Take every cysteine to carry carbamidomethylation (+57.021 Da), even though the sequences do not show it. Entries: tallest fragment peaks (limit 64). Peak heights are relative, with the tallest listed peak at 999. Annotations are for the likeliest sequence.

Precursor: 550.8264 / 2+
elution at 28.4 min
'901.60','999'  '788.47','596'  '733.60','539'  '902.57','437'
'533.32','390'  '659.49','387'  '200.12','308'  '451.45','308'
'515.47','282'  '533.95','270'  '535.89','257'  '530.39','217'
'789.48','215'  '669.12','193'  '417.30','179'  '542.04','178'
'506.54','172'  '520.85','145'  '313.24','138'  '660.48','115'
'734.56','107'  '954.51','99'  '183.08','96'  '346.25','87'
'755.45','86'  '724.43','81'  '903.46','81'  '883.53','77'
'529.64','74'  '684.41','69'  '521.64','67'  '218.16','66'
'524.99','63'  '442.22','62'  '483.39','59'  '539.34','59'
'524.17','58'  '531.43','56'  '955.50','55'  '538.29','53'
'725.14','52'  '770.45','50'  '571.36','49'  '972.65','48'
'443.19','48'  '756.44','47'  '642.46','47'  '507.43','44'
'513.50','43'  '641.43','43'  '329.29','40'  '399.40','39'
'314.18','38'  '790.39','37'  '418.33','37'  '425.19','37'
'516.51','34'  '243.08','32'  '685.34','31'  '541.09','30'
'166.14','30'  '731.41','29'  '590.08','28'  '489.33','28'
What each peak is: 218.16 = y2 +AK, 346.25 = y3 +K, 417.30 = y4 +A, 530.39 = y5 +I, 659.49 = y6 +E, 788.47 = y7 +E, 901.60 = y8 +L, 451.45 = y8^2, 515.47 = y9^2 +Q, 200.12 = b2 +AQ, 313.24 = b3 +L, 442.22 = b4 +E, 571.36 = b5 +E, 684.41 = b6 +I, 755.45 = b7 +A, 954.51 = b9 +KA, 329.29 = y3-NH3, 641.43 = y6-H2O, 642.46 = y6-NH3, 770.45 = y7-H2O, 506.54 = y9-H2O^2, 183.08 = b2-NH3, 425.19 = b4-NH3, 542.04 = precursor-H2O^2, 418.33 = y4 iso1, 531.43 = y5 iso1, 660.48 = y6 iso1, 685.34 = b6 iso1, 756.44 = b7 iso1, 789.48 = y7 iso1, 902.57 = y8 iso1, 955.50 = b9 iso1
Best candidate: AQLEEIAKAK - 0.99
Order not shown by the fragments: none

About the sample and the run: Conditions of this sample: organism: Azotobacter chroococcum; strain: NCIMB 8003; material: cells. The proteins were cleaved with trypsin. Peptides were fragmented with CID and the spectra were recorded on Orbitrap Fusion. Fragments were measured at unit resolution, so match them within 0.5 m/z.